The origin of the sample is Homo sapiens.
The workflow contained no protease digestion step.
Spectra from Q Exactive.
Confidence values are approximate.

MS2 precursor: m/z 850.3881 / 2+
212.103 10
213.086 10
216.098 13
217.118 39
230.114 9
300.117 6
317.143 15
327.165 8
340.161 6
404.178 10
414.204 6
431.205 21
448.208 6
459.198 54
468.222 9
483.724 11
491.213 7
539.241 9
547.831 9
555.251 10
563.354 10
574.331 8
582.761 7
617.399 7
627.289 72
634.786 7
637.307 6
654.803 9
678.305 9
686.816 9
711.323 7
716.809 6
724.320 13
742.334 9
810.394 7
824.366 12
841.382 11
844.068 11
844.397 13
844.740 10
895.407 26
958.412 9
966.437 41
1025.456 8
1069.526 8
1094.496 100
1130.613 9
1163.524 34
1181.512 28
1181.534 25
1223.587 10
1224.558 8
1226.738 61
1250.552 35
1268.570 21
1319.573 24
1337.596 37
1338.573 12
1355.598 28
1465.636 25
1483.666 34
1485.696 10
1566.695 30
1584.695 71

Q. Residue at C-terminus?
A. Proline, symbol P.

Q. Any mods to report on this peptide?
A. No, nothing to report.

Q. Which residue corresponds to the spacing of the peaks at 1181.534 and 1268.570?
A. A residue mass of 87.032, that of serine (S), matches the observed gap of 87.036.

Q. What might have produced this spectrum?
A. SSFHPAPGNAQSSSQTP
Est. probability: 99%

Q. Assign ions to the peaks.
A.
  212.103 int. QT-H2O
  216.098 int. QS
  217.118 y2
  230.114 int. QT
  317.143 int. SQT
  327.165 y3-H2O
  340.161 int. APGN
  404.178 int. SSQT
  414.204 y4-H2O
  431.205 a4
  448.208 b9^2
  459.198 b4
  468.222 int. PGNAQ
  483.724 b10^2
  539.241 b11-NH3^2
  555.251 int. PGNAQS
  582.761 b12-NH3^2
  627.289 b6
  634.786 b13^2
  678.305 b14^2
  742.334 b15^2
  841.382 parent-H2O^2
  895.407 b9
  958.412 y10-H2O
  966.437 b10
  1094.496 b11
  1163.524 b12-H2O
  1181.534 b12
  1224.558 y13-NH3
  1250.552 b13-H2O
  1268.570 b13
  1337.596 b14-H2O
  1338.573 b14-NH3
  1355.598 b14
  1465.636 b15-H2O
  1483.666 b15
  1566.695 b16-H2O
  1584.695 b16

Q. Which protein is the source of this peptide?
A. Interleukin-4 receptor subunit alpha (IL4R, P24394), residues 793 to 809.